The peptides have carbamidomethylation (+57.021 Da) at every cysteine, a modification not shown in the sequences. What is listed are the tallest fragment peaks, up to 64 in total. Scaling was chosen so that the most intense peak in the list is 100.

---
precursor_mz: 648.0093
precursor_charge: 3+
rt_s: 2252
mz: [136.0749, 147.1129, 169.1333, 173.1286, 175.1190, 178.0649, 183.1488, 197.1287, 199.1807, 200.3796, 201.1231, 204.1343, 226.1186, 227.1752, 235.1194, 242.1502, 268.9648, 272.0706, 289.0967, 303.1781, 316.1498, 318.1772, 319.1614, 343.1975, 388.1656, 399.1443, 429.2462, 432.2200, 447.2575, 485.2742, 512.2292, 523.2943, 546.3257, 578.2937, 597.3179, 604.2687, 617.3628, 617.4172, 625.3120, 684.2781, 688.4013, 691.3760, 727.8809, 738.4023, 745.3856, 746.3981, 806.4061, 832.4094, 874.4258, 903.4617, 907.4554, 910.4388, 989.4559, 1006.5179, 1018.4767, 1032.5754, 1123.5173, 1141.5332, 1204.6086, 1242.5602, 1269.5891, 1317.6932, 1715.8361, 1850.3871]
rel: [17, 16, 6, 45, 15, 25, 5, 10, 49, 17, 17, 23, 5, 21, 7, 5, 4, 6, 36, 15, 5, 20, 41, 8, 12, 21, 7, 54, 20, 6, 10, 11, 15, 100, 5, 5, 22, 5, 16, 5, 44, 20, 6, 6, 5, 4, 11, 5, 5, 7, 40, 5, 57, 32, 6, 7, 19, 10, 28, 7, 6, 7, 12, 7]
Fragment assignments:
147.1129  y1+ +K
204.1343  y2+ +G
319.1614  y3+ +D
447.2575  y4+ +K
546.3257  y5+ +V
617.3628  y6+ +A
688.4013  y7+ +A
1032.5754  y11+
1204.6086  y13+ +GN[+0.9840]
1317.6932  y14+ +L
727.8809  y15++ +H
1715.8361  y17+ +TC
227.1752  b2+ +II
625.3120  b5+ +TCH
738.4023  b6+ +L
910.4388  b8+ +GN[+0.9840]
1141.5332  b11+ +GSS
429.2462  y4-H2O+
1123.5173  b11-H2O+
199.1807  a2+
597.3179  a5+
242.1502  internal-AAV
343.1975  internal-VKD
399.1443  internal-TCH
512.2292  internal-ITCH
Call: IITCHLGN[+0.9840]GSSLAAVKDGK (98%)
PTMs: deamidation on N8
Formula: C82H140N24O28S
Precursor mass error: +3.7 ppm
Source protein: Acetate kinase (ackA, A0A0B7H073)
Position in protein: 203-221

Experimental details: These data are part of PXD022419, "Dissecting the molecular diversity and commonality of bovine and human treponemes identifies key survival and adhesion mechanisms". Conditions of this sample: organism: Treponema phagedenis; material: cell pellet. The digesting enzyme was trypsin. The data come from Q Exactive.